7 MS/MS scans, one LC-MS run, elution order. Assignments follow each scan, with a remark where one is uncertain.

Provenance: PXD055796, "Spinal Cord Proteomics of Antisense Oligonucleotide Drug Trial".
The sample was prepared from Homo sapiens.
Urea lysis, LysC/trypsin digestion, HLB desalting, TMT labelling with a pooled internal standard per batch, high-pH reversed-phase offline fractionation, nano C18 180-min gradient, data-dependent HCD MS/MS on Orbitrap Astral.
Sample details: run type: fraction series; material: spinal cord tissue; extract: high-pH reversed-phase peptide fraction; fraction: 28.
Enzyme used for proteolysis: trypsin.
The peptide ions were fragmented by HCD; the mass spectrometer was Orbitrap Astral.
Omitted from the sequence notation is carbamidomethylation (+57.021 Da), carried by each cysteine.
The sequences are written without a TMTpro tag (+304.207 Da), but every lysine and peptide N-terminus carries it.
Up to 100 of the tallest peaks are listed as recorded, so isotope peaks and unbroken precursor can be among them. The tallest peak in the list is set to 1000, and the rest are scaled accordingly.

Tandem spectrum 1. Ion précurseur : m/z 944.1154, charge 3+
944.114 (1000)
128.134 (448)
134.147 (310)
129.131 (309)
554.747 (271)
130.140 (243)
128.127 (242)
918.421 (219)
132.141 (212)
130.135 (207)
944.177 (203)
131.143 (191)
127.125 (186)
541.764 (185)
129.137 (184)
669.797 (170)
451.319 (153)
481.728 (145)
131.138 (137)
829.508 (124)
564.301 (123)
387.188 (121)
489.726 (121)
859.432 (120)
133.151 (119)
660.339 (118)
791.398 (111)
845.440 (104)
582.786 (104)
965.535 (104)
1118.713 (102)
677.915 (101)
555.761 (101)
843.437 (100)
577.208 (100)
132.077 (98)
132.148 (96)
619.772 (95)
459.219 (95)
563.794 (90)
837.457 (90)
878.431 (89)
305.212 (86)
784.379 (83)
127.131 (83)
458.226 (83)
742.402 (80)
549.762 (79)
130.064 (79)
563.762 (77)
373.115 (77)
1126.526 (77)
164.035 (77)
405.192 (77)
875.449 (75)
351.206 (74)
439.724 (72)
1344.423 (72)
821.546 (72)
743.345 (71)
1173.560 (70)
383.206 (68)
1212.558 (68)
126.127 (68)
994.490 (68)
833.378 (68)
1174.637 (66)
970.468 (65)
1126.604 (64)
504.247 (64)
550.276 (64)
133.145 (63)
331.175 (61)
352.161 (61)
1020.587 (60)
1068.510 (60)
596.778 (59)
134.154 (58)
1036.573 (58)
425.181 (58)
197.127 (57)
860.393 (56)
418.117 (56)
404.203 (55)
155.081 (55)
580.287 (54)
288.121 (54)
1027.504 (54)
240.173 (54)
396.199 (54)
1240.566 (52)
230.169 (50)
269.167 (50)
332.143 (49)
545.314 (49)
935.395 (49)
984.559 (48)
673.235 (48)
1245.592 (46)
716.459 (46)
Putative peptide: MHSMNGFMYGNQP(+15.99)GLTMCK via the M+2 peak
Reliability: 0.25
Ions assigned:
  451.319 y1 +K
  742.402 y3 +MC
  843.437 y4 +T
  1126.604 y7 +P(+15.99)GL
  563.794 y7++
  660.339 b3 +MHS
  791.398 b4 +M
  396.199 b4++
  481.728 b6++ +NG
  1240.566 b8 +FM
  387.188 b4-H2O++
  545.314 a2
  1212.558 a8
  305.212 intact tag
  126.127 reporter ion
  127.125 reporter ion
  127.131 reporter ion
  128.127 reporter ion
  128.134 reporter ion
  129.131 reporter ion
  129.137 reporter ion
  130.135 reporter ion
  130.140 reporter ion
  131.138 reporter ion
  131.143 reporter ion
  132.141 reporter ion
  132.148 reporter ion
  133.145 reporter ion
  133.151 reporter ion
  134.147 reporter ion
  134.154 reporter ion
  564.301 y7++ 13C

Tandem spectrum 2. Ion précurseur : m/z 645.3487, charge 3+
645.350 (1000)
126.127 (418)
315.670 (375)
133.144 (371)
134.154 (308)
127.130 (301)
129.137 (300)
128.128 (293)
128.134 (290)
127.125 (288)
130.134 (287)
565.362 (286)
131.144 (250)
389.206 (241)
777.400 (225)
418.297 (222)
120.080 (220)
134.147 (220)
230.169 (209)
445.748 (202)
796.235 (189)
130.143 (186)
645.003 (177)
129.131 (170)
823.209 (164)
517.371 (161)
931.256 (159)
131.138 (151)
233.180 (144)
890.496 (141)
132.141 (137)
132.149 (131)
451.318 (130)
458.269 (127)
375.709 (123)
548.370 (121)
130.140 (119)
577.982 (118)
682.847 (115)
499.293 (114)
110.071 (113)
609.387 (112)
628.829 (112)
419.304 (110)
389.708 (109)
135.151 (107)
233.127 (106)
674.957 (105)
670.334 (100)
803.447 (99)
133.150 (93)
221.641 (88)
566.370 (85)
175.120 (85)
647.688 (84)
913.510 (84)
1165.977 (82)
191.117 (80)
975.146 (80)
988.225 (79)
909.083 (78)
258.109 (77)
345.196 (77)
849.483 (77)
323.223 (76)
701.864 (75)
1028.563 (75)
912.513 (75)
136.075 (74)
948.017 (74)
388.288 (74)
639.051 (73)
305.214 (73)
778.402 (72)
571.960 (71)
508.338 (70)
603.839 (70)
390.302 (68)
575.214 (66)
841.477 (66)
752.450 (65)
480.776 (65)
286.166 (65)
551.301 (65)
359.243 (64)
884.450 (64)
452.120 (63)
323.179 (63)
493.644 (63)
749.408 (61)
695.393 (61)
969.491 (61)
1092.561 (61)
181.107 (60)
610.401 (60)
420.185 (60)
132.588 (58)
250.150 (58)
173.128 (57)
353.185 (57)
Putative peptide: HGMFLMAFENK via the M+1 peak
Reliability: 0.99
Modifications: only the fixed ones | Calculated monoisotopic mass: 1932.0247 Da | Cleavages seen: 9 of 10 | Order taken from the database: F8-E9
Ions assigned:
  451.318 y1 +K
  565.362 y2 +N
  841.477 y4 +FE
  912.513 y5 +A
  221.641 b1++ +H
  499.293 b2 +G
  250.150 b2++
  315.670 b3++ +M
  777.400 b4 +F
  389.206 b4++
  890.496 b5 +L
  445.748 b5++
  1092.561 b7 +MA
  749.408 a4
  110.071 imm(H)
  120.080 imm(F)
  305.214 intact tag
  126.127 reporter ion
  127.125 reporter ion
  127.130 reporter ion
  128.128 reporter ion
  128.134 reporter ion
  129.131 reporter ion
  129.137 reporter ion
  130.134 reporter ion
  130.140 reporter ion
  130.143 reporter ion
  131.138 reporter ion
  131.144 reporter ion
  132.141 reporter ion
  132.149 reporter ion
  133.144 reporter ion
  133.150 reporter ion
  134.147 reporter ion
  134.154 reporter ion
  135.151 reporter ion
  389.708 b4++ 13C
  566.370 y2 13C
  778.402 b4 13C
  913.510 y5 13C

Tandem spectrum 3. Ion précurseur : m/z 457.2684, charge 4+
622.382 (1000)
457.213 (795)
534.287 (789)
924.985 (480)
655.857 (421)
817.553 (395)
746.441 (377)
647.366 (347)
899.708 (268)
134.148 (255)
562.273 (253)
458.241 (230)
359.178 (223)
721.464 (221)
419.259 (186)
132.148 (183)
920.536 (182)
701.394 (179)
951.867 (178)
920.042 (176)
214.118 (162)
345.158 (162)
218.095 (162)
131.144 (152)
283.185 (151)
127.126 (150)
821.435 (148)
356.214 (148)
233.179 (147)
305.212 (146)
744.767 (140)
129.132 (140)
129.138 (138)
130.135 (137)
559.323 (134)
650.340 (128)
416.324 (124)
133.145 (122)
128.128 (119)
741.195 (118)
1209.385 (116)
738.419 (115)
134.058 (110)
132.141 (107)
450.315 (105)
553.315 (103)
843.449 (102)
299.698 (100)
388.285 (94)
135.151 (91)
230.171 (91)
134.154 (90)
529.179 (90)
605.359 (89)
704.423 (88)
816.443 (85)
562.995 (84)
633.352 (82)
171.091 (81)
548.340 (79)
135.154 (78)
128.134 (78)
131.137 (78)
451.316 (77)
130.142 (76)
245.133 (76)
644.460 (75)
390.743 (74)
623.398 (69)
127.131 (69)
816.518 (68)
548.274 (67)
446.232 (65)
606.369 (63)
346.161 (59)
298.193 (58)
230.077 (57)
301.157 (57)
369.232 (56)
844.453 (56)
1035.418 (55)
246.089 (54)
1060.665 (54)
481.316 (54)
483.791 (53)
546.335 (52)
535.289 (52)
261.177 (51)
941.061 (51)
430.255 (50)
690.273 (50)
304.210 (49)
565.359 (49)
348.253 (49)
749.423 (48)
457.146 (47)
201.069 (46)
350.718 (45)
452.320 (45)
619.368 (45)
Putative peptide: NDIVNMLVGNK via the M+1 peak
Reliability: 0.99
Modifications: only the fixed ones | Calculated monoisotopic mass: 1824.0424 Da | Cleavages seen: 7 of 10 | Order taken from the database: N5-L7, N10-K11
Ions assigned:
  565.359 y2 +NK
  283.185 y2++
  622.382 y3 +G
  721.464 y4 +V
  419.259 b1 +N
  534.287 b2 +D
  647.366 b3 +I
  746.441 b4 +V
  548.340 y2-NH3
  605.359 y3-NH3
  704.423 y4-NH3
  843.449 b5-NH3
  619.368 a3
  345.158 VNM internal
  359.178 NML internal
  458.241 IVNM internal
  305.212 intact tag
  127.126 reporter ion
  127.131 reporter ion
  128.128 reporter ion
  128.134 reporter ion
  129.132 reporter ion
  129.138 reporter ion
  130.135 reporter ion
  130.142 reporter ion
  131.137 reporter ion
  131.144 reporter ion
  132.141 reporter ion
  132.148 reporter ion
  133.145 reporter ion
  134.148 reporter ion
  134.154 reporter ion
  135.151 reporter ion
  135.154 reporter ion
  346.161 VNM internal 13C
  535.289 b2 13C
  844.453 b5-NH3 13C

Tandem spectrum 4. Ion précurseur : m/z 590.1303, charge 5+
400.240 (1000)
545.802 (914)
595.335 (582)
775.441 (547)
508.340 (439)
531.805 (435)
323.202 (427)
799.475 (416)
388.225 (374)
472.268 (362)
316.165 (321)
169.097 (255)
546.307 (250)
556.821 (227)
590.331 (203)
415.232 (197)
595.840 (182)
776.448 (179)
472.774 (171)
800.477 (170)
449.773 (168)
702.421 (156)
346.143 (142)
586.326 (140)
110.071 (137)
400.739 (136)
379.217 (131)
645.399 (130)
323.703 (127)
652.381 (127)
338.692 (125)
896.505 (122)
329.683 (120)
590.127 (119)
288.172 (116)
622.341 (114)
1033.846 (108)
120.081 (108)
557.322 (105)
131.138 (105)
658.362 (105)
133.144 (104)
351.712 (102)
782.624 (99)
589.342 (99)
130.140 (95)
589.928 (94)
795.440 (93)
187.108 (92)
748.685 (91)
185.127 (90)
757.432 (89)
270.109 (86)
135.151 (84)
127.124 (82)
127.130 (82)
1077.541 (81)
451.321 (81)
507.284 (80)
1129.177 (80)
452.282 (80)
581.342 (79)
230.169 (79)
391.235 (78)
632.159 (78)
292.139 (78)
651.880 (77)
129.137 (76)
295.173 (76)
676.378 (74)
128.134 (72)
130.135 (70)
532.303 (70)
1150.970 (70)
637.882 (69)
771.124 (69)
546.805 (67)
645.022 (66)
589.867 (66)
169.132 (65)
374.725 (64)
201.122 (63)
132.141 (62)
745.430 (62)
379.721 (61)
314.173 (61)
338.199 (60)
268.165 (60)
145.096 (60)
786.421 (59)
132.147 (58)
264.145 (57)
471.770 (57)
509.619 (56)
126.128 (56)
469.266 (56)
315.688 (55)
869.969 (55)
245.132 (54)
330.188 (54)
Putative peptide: FHSVPAFVLATDLMVDVPGHGK via the M+1 peak
Reliability: 0.99
Modifications: only the fixed ones | Calculated monoisotopic mass: 2944.6130 Da | Cleavages seen: 18 of 21 | Order taken from the database: P5-A6, A10-D12
Ions assigned:
  451.321 y1 +K
  508.340 y2 +G
  645.399 y3 +H
  323.202 y3++
  702.421 y4 +G
  351.712 y4++
  799.475 y5 +P
  400.240 y5++
  449.773 y6++ +V
  507.284 y7++ +D
  556.821 y8++ +V
  622.341 y9++ +M
  415.232 y9+++
  586.326 y14+++
  757.432 y19+++
  786.421 y20+++ +S
  452.282 b1 +F
  295.173 b2++ +H
  676.378 b3 +S
  338.692 b3++
  775.441 b4 +V
  388.225 b4++
  472.268 b6++ +PA
  545.802 b7++ +F
  595.335 b8++ +V
  651.880 b9++ +L
  795.440 b12++ +ATD
  869.969 y14-H2O++
  658.362 b3-H2O
  329.683 b3-H2O++
  379.217 b4-H2O++
  589.928 prec^5
  169.097 PA internal
  185.127 LA internal
  187.108 SV internal
  245.132 LM internal
  268.165 VPA internal
  292.139 PGH internal
  314.173 VDV internal
  316.165 PAF internal
  346.143 MVD internal
  110.071 imm(H)
  120.081 imm(F)
  126.128 reporter ion
  127.124 reporter ion
  127.130 reporter ion
  128.134 reporter ion
  129.137 reporter ion
  130.135 reporter ion
  130.140 reporter ion
  131.138 reporter ion
  132.141 reporter ion
  132.147 reporter ion
  133.144 reporter ion
  135.151 reporter ion
  323.703 y3++ 13C
  379.721 b4-H2O++ 13C
  400.739 y5++ 13C
  472.774 b6++ 13C
  546.307 b7++ 13C
  546.805 b7++ 13C2
  557.322 y8++ 13C
  590.127 prec^5 13C
  590.331 prec^5 13C2
  595.840 b8++ 13C
  652.381 b9++ 13C
  776.448 b4 13C
  800.477 y5 13C

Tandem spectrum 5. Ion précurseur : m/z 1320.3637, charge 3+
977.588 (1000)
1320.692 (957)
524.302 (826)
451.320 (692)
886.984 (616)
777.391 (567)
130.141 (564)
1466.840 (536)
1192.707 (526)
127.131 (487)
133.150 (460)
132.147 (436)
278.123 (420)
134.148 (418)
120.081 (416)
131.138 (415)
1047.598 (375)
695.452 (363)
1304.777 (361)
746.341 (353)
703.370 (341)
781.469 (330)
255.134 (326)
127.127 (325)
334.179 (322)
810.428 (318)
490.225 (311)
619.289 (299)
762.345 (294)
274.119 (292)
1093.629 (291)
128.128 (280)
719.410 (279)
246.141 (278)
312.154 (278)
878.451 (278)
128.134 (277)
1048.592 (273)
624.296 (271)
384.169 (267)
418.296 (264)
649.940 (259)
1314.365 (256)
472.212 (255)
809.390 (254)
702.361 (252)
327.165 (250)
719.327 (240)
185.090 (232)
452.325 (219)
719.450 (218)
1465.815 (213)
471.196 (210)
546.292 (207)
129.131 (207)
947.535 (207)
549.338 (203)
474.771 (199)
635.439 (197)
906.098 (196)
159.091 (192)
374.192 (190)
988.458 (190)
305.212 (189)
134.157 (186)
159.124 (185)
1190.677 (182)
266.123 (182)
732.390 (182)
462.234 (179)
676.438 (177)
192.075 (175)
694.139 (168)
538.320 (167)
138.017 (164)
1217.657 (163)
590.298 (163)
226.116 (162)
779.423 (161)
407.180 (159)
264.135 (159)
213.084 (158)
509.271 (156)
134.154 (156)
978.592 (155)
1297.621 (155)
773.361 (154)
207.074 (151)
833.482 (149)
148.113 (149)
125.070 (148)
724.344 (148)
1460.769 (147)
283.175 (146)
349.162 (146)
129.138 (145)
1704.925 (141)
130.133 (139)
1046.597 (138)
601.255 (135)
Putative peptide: IMGLNNVTSQSWQPQTYQICLVDPVSGSVK via the M+1 peak
Reliability: 0.85
Modifications: only the fixed ones | Calculated monoisotopic mass: 3957.0625 Da | Cleavages seen: 10 of 29 | Order taken from the database: G3-L4, T8-C20, L21-D23, P24-V25, S26-V29
Ions assigned:
  451.320 y1 +K
  781.469 y5
  977.588 y7 +PV
  1304.777 y10 +LVD
  418.296 b1 +I
  549.338 b2 +M
  719.450 b4 +GL
  833.482 b5 +N
  947.535 b6 +N
  1046.597 b7 +V
  676.438 y4-H2O
  1217.657 b9-NH3
  1314.365 prec-NH3+++
  159.091 imm(W)
  305.212 intact tag
  127.127 reporter ion
  127.131 reporter ion
  128.128 reporter ion
  128.134 reporter ion
  129.131 reporter ion
  129.138 reporter ion
  130.133 reporter ion
  130.141 reporter ion
  131.138 reporter ion
  132.147 reporter ion
  133.150 reporter ion
  134.148 reporter ion
  134.154 reporter ion
  134.157 reporter ion
  452.325 y1 13C
  978.592 y7 13C
  1047.598 b7 13C
  1048.592 b7 13C2

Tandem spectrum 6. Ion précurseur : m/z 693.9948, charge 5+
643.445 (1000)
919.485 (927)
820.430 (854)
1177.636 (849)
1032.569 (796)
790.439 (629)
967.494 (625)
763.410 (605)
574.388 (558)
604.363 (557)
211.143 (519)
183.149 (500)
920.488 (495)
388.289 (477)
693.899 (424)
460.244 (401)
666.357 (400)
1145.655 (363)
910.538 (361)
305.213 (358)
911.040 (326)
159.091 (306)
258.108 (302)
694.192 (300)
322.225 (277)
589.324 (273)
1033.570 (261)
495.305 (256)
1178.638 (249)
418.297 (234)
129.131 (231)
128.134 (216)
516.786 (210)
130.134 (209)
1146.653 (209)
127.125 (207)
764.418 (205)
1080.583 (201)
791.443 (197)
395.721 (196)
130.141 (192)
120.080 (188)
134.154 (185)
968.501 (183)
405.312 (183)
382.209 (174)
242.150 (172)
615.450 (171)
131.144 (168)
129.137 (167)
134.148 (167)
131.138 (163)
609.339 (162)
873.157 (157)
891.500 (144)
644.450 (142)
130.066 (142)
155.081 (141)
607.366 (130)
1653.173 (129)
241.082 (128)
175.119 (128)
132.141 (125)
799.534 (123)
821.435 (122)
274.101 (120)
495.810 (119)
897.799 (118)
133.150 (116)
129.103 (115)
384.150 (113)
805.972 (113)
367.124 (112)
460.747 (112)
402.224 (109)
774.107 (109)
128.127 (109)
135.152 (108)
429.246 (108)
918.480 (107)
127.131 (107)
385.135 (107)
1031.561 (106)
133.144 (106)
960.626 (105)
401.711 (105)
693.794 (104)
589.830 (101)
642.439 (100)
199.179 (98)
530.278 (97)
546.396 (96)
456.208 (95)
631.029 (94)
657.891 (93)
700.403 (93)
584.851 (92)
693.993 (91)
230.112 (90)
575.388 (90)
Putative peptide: IGEWELIQESGVPLKPLFGPGYTGIR via the M+1 peak
Reliability: 0.99
Modifications: only the fixed ones | Calculated monoisotopic mass: 3463.9365 Da | Cleavages seen: 15 of 25 | Order taken from the database: G2-E3, Q8-V12, P13-K15, Y22-I25
Ions assigned:
  175.119 y1 +R
  609.339 y5
  666.357 y6 +G
  763.410 y7 +P
  382.209 y7++
  820.430 y8 +G
  967.494 y9 +F
  1080.583 y10 +L
  1177.636 y11 +P
  589.324 y11++
  910.538 y14++ +PLK
  607.366 y14+++
  774.107 y19+++
  418.297 b1 +I
  604.363 b3 +GE
  790.439 b4 +W
  919.485 b5 +E
  1032.569 b6 +L
  1145.655 b7 +I
  429.246 y4-NH3
  401.711 y8-H2O++
  693.794 prec^5
  155.081 GP internal
  183.149 PL-CO internal
  211.143 PL internal
  230.112 QE-CO internal
  242.150 IQ internal
  258.108 QE internal
  274.101 ESG internal
  546.396 LK internal
  643.445 PLK internal
  120.080 imm(F)
  159.091 imm(W)
  305.213 intact tag
  127.125 reporter ion
  127.131 reporter ion
  128.127 reporter ion
  128.134 reporter ion
  129.131 reporter ion
  129.137 reporter ion
  130.134 reporter ion
  130.141 reporter ion
  131.138 reporter ion
  131.144 reporter ion
  132.141 reporter ion
  133.144 reporter ion
  133.150 reporter ion
  134.148 reporter ion
  134.154 reporter ion
  135.152 reporter ion
  589.830 y11++ 13C
  644.450 PLK internal 13C
  693.993 prec^5 13C
  694.192 prec^5 13C2
  764.418 y7 13C
  791.443 b4 13C
  821.435 y8 13C
  911.040 y14++ 13C
  920.488 b5 13C
  968.501 y9 13C
  1033.570 b6 13C
  1146.653 b7 13C
  1178.638 y11 13C

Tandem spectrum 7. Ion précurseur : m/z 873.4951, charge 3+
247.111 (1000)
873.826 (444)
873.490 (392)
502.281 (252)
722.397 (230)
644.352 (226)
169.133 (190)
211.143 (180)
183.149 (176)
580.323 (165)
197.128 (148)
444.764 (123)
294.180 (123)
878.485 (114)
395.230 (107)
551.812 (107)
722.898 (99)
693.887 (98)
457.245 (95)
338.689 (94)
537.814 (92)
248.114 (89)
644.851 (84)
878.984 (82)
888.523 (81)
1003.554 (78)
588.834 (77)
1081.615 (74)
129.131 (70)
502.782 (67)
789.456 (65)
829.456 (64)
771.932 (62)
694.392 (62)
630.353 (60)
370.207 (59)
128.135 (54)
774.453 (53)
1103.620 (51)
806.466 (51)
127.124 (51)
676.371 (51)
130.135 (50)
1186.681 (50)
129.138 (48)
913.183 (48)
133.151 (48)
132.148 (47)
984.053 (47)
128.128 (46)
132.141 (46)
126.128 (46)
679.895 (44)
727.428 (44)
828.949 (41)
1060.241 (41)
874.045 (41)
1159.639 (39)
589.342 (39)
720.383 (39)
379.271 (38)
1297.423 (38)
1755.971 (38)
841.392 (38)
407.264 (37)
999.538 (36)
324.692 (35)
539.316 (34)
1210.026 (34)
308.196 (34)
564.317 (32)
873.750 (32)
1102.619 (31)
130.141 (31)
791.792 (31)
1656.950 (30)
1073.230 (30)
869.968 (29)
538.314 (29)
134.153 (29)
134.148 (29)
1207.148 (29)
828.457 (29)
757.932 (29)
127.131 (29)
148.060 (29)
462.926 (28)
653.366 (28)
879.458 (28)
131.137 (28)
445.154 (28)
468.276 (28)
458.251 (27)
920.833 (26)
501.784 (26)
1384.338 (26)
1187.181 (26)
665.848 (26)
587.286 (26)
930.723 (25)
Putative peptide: YAHLVDVGQVGVNVPIPVPLPM
Reliability: 0.99
Modifications: only the fixed ones | Calculated monoisotopic mass: 2617.4627 Da | Error: +0.3 ppm | Cleavages seen: 17 of 21 | Order taken from the database: P15-I16, P17-V18, P19-L20, P21-M22
Ions assigned:
  247.111 y2 +PM
  457.245 y4 +PL
  653.366 y6 +PV
  468.276 b1 +Y
  539.316 b2 +A
  676.371 b3 +H
  338.689 b3++
  789.456 b4 +L
  395.230 b4++
  888.523 b5 +V
  444.764 b5++
  1003.554 b6 +D
  502.281 b6++
  1102.619 b7 +V
  551.812 b7++
  1159.639 b8 +G
  580.323 b8++
  644.352 b9++ +Q
  693.887 b10++ +V
  722.397 b11++ +G
  771.932 b12++ +V
  828.949 b13++ +N
  1755.971 b14 +V
  878.485 b14++
  1081.615 b18++
  1186.681 b20++ +PL
  869.968 b14-NH3++
  873.490 prec+++
  169.133 VP-CO internal
  183.149 PI-CO internal
  197.128 VP internal
  211.143 PI internal
  294.180 PVP internal
  308.196 PIP internal
  370.207 VGVN internal
  407.264 VPIP internal
  126.128 reporter ion
  127.124 reporter ion
  127.131 reporter ion
  128.128 reporter ion
  128.135 reporter ion
  129.131 reporter ion
  129.138 reporter ion
  130.135 reporter ion
  130.141 reporter ion
  131.137 reporter ion
  132.141 reporter ion
  132.148 reporter ion
  133.151 reporter ion
  134.148 reporter ion
  134.153 reporter ion
  248.114 y2 13C
  458.251 y4 13C
  502.782 b6++ 13C
  644.851 b9++ 13C
  694.392 b10++ 13C
  722.898 b11++ 13C
  829.456 b13++ 13C
  873.826 prec+++ 13C
  878.984 b14++ 13C
  1187.181 b20++ 13C